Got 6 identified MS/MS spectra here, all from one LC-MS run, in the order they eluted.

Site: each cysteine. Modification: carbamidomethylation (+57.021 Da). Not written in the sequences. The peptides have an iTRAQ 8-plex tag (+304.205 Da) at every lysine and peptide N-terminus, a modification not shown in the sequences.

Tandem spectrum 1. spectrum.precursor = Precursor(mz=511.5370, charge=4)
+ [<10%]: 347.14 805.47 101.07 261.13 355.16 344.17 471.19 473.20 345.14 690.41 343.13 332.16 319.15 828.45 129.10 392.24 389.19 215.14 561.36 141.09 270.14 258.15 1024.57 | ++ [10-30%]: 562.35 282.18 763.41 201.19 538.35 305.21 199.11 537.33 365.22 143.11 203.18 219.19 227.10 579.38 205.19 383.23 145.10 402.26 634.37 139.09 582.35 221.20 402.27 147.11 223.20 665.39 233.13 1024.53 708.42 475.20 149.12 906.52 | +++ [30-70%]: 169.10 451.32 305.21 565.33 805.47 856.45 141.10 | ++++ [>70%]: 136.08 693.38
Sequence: PYQYPALTPEQK (99%)
Molecular formula: C81[13C]14H147N21[15N]2O26; Organism: Felis catus; Order not shown by the fragments: P5-A6
Annotation: {"451.32": "y1", "579.38": "y2", "708.42": "y3", "805.47": "y4", "906.52": "y5", "402.27": "b1", "565.33": "b2", "693.38": "b3", "856.45": "b4", "1024.53": "b6", "561.36": "y2-H2O", "562.35": "y2-NH3", "690.41": "y3-H2O", "537.33": "a2", "665.39": "a3", "828.45": "a4", "332.16": "internal-YPA", "136.08": "immonium Y", "305.21": "whole tag"}

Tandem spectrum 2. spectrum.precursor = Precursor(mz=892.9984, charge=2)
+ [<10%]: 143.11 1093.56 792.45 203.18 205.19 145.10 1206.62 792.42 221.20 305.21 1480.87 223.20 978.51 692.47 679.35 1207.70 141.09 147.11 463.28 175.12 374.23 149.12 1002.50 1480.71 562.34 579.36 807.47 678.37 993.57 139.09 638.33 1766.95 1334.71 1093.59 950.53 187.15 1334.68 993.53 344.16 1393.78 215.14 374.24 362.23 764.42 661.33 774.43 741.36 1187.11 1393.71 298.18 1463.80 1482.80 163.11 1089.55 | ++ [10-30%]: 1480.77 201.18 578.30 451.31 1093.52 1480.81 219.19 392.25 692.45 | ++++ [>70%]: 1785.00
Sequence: SADTLWDIQK (99%)
Molecular formula: C66[13C]14H129N19[15N]2O24; Organism: Felis catus; Order not shown by the fragments: none
Annotation: {"451.31": "y1", "692.47": "y3", "993.57": "y5", "1207.70": "y7", "1393.78": "y9", "392.25": "b1", "463.28": "b2", "578.30": "b3", "679.35": "b4", "792.45": "b5", "978.51": "b6", "1093.56": "b7", "1206.62": "b8", "1334.68": "b9", "562.34": "y2-NH3", "661.33": "b4-H2O", "774.43": "b5-H2O", "950.53": "a6", "1785.00": "prec"}

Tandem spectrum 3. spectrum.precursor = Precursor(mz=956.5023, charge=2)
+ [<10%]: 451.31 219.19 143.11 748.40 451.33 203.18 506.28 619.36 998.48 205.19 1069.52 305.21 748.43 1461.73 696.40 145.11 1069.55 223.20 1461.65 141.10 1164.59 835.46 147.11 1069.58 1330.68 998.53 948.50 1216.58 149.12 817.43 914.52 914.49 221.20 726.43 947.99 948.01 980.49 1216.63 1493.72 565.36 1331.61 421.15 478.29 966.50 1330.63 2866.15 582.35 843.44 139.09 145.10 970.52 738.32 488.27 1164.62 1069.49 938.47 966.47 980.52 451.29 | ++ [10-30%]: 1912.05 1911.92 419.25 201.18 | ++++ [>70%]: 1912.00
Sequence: NSLESYAFNMK (99%)
Molecular formula: C71[13C]14H134N20[15N]2O25S; Organism: Felis catus; Order not shown by the fragments: none
Annotation: {"451.31": "y1", "582.35": "y2", "696.40": "y3", "914.52": "y5", "1164.59": "y7", "419.25": "b1", "506.28": "b2", "619.36": "b3", "748.40": "b4", "835.46": "b5", "1069.55": "b7", "1216.63": "b8", "1330.68": "b9", "1461.73": "b10", "488.27": "b2-H2O", "817.43": "b5-H2O", "980.49": "b6-H2O", "478.29": "a2", "947.99": "prec-NH3^2+", "1912.00": "prec", "305.21": "whole tag"}

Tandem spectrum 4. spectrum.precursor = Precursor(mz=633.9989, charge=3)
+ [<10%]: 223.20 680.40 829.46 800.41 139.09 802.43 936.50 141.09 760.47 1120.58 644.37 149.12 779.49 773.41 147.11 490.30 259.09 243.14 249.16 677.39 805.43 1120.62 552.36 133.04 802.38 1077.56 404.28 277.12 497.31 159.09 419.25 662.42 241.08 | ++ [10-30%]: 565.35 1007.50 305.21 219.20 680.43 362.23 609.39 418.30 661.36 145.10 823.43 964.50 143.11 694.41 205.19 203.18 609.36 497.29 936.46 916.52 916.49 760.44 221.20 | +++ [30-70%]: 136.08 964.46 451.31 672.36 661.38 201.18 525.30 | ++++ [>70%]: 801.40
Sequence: GYFEYIEENK (99%)
Molecular formula: C74[13C]14H130N18[15N]2O26; Organism: Felis catus; Order not shown by the fragments: none
Annotation: {"451.31": "y1", "565.35": "y2", "694.41": "y3", "823.43": "y4", "362.23": "b1", "525.30": "b2", "672.36": "b3", "801.40": "b4", "964.46": "b5", "1077.56": "b6", "677.39": "y3-NH3", "805.43": "y4-H2O", "497.29": "a2", "644.37": "a3", "773.41": "a4", "136.08": "immonium Y", "305.21": "whole tag"}

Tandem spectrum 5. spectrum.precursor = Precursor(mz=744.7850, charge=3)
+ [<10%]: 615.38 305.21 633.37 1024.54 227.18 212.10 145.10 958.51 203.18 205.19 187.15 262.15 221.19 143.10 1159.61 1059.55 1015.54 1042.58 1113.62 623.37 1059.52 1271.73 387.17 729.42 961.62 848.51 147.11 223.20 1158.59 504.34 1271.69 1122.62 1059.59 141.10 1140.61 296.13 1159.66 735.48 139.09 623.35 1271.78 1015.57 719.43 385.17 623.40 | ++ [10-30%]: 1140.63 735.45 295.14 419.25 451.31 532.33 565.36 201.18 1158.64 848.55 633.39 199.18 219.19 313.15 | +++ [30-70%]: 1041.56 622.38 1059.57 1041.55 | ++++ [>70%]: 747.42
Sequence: NLTNPNTVIILIGNK (99%)
Molecular formula: C86[13C]14H174N26[15N]2O28; Order not shown by the fragments: P5-N6
Annotation: {"451.31": "y1", "565.36": "y2", "622.38": "y3", "735.45": "y4", "848.55": "y5", "961.62": "y6", "419.25": "b1", "532.33": "b2", "633.39": "b3", "747.42": "b4", "958.51": "b6", "1059.57": "b7", "1158.64": "b8", "1271.73": "b9", "615.38": "b3-H2O", "729.42": "b4-H2O", "1041.56": "b7-H2O", "1140.63": "b8-H2O", "504.34": "a2", "719.43": "a4", "212.10": "internal-NP", "305.21": "whole tag"}

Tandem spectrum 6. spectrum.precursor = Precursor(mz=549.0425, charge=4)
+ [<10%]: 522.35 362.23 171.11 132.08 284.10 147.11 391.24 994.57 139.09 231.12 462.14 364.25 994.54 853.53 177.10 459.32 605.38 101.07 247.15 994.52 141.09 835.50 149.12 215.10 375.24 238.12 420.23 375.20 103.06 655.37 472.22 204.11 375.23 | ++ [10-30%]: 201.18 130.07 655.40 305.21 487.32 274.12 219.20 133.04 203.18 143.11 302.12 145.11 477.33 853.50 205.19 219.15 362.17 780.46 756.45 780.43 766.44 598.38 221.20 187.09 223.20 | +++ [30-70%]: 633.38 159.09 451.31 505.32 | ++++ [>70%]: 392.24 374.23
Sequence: SIQFVDWCPTGFK (99%)
Molecular formula: C88[13C]14H153N23[15N]2O26S; Order not shown by the fragments: V5-D6, W7-C8
Annotation: {"451.31": "y1", "598.38": "y2", "655.40": "y3", "756.45": "y4", "853.50": "y5", "392.24": "b1", "505.32": "b2", "633.38": "b3", "780.46": "b4", "994.54": "b6", "487.32": "b2-H2O", "364.25": "a1", "477.33": "a2", "605.38": "a3", "462.14": "internal-DWC", "159.09": "immonium W", "305.21": "whole tag"}

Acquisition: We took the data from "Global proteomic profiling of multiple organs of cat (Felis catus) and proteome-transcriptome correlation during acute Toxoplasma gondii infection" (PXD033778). The biological source of the sample is Felis catus. Cats were orally infected with Toxoplasma gondii PRU cysts or given PBS, and six organs were harvested on day 7 post-infection. iTRAQ 8-plex proteomics compared infected and control cats in each organ. Sample conditions: time: 7 days post-infection. Cleavage enzyme: trypsin. Mass spectrometer: TripleTOF 5600.